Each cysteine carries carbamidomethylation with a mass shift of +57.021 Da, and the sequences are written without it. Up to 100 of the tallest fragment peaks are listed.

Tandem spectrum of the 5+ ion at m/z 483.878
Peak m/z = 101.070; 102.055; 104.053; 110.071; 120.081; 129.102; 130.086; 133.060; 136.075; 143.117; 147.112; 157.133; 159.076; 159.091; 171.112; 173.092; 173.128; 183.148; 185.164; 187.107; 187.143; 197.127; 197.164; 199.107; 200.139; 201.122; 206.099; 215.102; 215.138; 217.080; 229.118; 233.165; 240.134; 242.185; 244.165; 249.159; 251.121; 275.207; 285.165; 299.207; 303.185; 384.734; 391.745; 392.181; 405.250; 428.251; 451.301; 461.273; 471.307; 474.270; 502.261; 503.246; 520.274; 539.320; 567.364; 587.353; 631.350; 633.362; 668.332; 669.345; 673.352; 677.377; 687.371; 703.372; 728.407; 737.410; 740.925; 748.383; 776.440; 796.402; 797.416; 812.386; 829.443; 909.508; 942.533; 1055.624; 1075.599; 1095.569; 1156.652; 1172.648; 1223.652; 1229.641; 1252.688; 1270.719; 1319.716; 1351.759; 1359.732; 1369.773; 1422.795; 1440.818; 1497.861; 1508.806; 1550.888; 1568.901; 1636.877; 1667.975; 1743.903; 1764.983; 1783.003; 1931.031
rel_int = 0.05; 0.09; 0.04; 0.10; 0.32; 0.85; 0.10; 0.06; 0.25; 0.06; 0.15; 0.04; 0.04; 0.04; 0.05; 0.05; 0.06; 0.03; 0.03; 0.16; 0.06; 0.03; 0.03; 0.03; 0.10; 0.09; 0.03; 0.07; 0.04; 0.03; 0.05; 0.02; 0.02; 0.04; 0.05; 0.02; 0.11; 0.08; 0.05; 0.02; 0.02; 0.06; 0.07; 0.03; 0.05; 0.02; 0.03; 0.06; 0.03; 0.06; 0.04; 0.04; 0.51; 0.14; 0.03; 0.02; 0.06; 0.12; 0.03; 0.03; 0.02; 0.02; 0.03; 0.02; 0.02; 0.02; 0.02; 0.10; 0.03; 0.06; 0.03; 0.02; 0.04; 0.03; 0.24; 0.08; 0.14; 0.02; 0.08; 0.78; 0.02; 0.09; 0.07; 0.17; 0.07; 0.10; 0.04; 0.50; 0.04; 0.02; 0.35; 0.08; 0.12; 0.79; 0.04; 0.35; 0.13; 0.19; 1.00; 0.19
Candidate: KLYDIDVAKVNTLIRPDGEKK
How sure: 0.99
Chemical formula: C108H183N29O33 | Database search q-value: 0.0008 | Taxon: Mus musculus | Order not fixed by the main ion series: K1-L2, P16-D17, G18-E19
Explained peaks: 147.112: y1 +K; 275.207: y2 +K; 461.273: y4 +GE; 673.352: y6 +PD; 829.443: y7 +R; 942.533: y8 +I; 1055.624: y9 +L; 1156.652: y10 +T; 1270.719: y11 +N; 1369.773: y12 +V; 1497.861: y13 +K; 1568.901: y14 +A; 1667.975: y15 +V; 1783.003: y16 +D; 242.185: b2 +KL; 405.250: b3 +Y; 520.274: b4 +D; 633.362: b5 +I; 748.383: b6 +D; 737.410: b13 2+; 129.102: y1-H2O; 130.086: y1-NH3; 1252.688: y11-H2O; 1351.759: y12-H2O; 740.925: y13-NH3 2+; 1550.888: y14-H2O; 776.440: y14-NH3 2+; 1764.983: y16-H2O; 502.261: b4-H2O; 503.246: b4-NH3; 728.407: b13-H2O 2+; 143.117: internal VA-CO; 171.112: internal VA; 187.107: internal DV-CO; 187.143: internal TL-CO; 197.127: internal TL-H2O; 200.139: internal AK; 201.122: internal DI-CO; 215.102: internal DV; 215.138: internal TL; 229.118: internal DI; 299.207: internal VAK; 392.181: internal LYD; 428.251: internal VNTL; 102.055: imm. E; 136.075: imm. Y

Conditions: Sampled organism(s): Mus musculus. The peptides under study were measured in the absence of a protease digestion step. Mass spectrometer: Q Exactive.